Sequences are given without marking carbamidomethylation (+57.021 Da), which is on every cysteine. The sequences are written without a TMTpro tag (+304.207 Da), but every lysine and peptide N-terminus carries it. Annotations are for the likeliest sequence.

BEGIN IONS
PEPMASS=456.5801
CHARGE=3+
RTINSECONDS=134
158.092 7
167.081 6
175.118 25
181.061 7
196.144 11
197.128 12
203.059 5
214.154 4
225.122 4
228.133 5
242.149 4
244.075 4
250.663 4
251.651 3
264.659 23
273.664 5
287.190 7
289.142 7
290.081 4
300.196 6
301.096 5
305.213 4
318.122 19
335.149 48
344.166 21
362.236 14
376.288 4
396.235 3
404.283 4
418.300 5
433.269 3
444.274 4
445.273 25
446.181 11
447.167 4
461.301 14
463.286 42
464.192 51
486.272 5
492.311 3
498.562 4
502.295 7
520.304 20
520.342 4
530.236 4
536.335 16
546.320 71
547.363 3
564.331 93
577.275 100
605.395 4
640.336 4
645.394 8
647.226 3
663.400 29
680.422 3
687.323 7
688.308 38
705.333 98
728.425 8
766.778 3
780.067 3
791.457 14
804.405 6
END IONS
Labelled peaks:
| m/z | ion |
|---|---|
| 175.118 | y1 +R |
| 335.149 | y2 +C |
| 464.192 | y3 +E |
| 577.275 | y4 +L |
| 289.142 | y4 2+ |
| 705.333 | y5 +Q |
| 804.405 | y6 +V |
| 362.236 | b1 +G |
| 463.286 | b2 +T |
| 564.331 | b3 +T |
| 663.400 | b4 +V |
| 791.457 | b5 +Q |
| 158.092 | y1-NH3 |
| 318.122 | y2-NH3 |
| 446.181 | y3-H2O |
| 447.167 | y3-NH3 |
| 687.323 | y5-H2O |
| 688.308 | y5-NH3 |
| 344.166 | y5-H2O 2+ |
| 445.273 | b2-H2O |
| 546.320 | b3-H2O |
| 645.394 | b4-H2O |
| 536.335 | a3 |
| 214.154 | internal QL-CO |
| 228.133 | internal VQ |
| 242.149 | internal QL |
| 290.081 | internal EC |
| 305.213 | cleaved tag |
Candidate: GTTVQLECR (prob. 0.99)
PTMs: only the fixed ones
Elemental formula: C50[13C]7H99N15[15N]2O19S
Calculated mass: 1366.7199 Da
Share of listed intensity explained: 78%
Protein: Neurofascin (NFASC, O94856)
Location: 536-544
Residues the ladder does not order: none

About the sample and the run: Sampled organism(s): Homo sapiens. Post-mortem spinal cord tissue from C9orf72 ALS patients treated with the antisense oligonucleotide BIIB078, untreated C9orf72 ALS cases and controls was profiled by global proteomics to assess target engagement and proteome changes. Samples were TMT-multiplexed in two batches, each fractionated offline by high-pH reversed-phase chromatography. Sample conditions: run type: fraction series; material: spinal cord tissue; extract: high-pH reversed-phase peptide fraction; fraction: 60. Proteolysis: trypsin. Measured on Orbitrap Astral (HCD).